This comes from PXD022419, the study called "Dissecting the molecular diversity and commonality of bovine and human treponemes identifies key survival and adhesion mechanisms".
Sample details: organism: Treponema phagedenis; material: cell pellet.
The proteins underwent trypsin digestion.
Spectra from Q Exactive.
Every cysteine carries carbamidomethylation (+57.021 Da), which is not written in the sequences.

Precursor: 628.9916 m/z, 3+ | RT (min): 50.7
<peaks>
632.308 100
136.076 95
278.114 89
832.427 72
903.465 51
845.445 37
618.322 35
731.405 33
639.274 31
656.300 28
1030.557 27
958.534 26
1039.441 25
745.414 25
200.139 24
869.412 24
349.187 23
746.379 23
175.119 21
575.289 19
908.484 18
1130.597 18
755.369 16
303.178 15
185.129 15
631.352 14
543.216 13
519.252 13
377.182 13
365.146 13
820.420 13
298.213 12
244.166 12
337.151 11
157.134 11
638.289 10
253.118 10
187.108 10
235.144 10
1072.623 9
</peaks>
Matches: {"QADGGNIVNIASIGGTNGAR": "secure, 99%"}
Monoisotopic mass: 1883.9450 Da; Protein match: Oxidoreductase, short chain dehydrogenase/reductase family protein (FUT82_04375, A0A0B7GW07); Residues: 132-151; Residues the ladder does not order: Q1-N6, S12-I13, G15-N17, G18-A19
Assignments:
<peaks>
632.308 100 <y7>
136.076 95 <none>
278.114 89 <none>
832.427 72 <y9>
903.465 51 <y10>
845.445 37 <none>
618.322 35 <none>
731.405 33 <none>
639.274 31 <b7-NH3>
656.300 28 <b7>
1030.557 27 <none>
958.534 26 <none>
1039.441 25 <none>
745.414 25 <none>
200.139 24 <none>
869.412 24 <b9>
349.187 23 <none>
746.379 23 <none>
175.119 21 <y1>
575.289 19 <y6>
908.484 18 <none>
1130.597 18 <y12>
755.369 16 <b8>
303.178 15 <y3>
185.129 15 <none>
631.352 14 <none>
543.216 13 <b6>
519.252 13 <none>
377.182 13 <none>
365.146 13 <none>
820.420 13 <none>
298.213 12 <none>
244.166 12 <none>
337.151 11 <none>
157.134 11 <none>
638.289 10 <b7-H2O>
253.118 10 <none>
187.108 10 <none>
235.144 10 <none>
1072.623 9 <none>
</peaks>